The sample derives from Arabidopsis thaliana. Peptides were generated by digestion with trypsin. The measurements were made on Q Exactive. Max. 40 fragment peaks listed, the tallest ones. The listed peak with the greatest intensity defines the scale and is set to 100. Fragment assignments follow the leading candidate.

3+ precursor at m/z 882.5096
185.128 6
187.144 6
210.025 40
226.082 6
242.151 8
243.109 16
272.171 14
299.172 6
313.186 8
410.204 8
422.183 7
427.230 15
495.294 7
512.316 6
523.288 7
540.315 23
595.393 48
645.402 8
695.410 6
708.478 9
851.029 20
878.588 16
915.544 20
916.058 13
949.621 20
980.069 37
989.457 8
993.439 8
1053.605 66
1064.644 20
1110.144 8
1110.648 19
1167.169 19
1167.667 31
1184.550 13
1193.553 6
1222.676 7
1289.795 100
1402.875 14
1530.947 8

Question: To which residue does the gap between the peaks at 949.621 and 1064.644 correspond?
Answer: The gap comes to 115.023. The residue that fits is aspartate (D), residue mass 115.027.

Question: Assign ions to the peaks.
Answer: b2 185.13; int IQ 242.15; int QN 243.11; y2 272.17; int GIQ 299.17; b3 313.19; b4-NH3 410.20; b4 427.23; a5 512.32; b5-NH3 523.29; b5 540.32; y5 595.39; y12²⁺ 645.40; y6 708.48; y16²⁺ 851.03; y8 878.59; y17²⁺ 915.54; y9 949.62; y18²⁺ 980.07; y19²⁺ 1053.61; y10 1064.64; y20²⁺ 1110.14; y20²⁺+i 1110.65; y21²⁺ 1167.17; y21²⁺+i 1167.67; y22-NH3²⁺ 1222.68; y12 1289.80; y13 1402.88; y14 1530.95

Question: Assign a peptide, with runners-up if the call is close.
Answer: AIQNLFEEGIQLPKDAGLLPLLPR
Assignment confidence: 99%

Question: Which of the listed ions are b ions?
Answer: b2, b3, b4 and b5.